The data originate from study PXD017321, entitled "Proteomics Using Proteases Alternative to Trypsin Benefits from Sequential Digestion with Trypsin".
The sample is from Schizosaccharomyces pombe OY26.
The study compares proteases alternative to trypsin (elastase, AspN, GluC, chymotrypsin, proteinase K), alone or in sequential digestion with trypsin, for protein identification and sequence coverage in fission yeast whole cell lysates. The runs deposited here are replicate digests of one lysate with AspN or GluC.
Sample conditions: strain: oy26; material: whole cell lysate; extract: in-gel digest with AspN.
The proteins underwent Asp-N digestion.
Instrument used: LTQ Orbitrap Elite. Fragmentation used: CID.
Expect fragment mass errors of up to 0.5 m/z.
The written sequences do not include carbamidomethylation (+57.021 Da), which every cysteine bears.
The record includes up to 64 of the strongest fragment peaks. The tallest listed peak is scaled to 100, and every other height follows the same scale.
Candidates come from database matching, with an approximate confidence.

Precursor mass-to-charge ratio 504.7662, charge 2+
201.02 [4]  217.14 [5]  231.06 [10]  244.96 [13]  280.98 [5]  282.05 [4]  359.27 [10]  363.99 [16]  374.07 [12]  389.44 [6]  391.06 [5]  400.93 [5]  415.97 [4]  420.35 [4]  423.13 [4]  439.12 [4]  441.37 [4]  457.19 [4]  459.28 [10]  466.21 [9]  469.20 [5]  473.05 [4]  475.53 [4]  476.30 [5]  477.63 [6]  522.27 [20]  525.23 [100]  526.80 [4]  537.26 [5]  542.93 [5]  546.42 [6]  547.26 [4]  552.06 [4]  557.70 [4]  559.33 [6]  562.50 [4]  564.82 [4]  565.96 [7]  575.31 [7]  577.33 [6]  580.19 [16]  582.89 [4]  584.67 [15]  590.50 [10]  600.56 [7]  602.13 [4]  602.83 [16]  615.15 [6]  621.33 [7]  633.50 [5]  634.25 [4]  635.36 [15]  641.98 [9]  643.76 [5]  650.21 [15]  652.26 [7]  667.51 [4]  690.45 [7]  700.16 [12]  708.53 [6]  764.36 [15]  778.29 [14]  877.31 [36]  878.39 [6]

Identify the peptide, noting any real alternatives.
DEELYKVI (0.99)

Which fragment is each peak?
| m/z | ion |
|---|---|
| 231.06 | y2 |
| 359.27 | y3 |
| 522.27 | y4 |
| 635.36 | y5 |
| 764.36 | y6 |
| 244.96 | b2 |
| 374.07 | b3 |
| 650.21 | b5 |
| 778.29 | b6 |
| 877.31 | b7 |
| 469.20 | b4-H2O |
| 878.39 | b7 isotope |

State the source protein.
Serine--tRNA ligase, cytoplasmic (SPAC29A4.15, O14018), residues 220 to 227.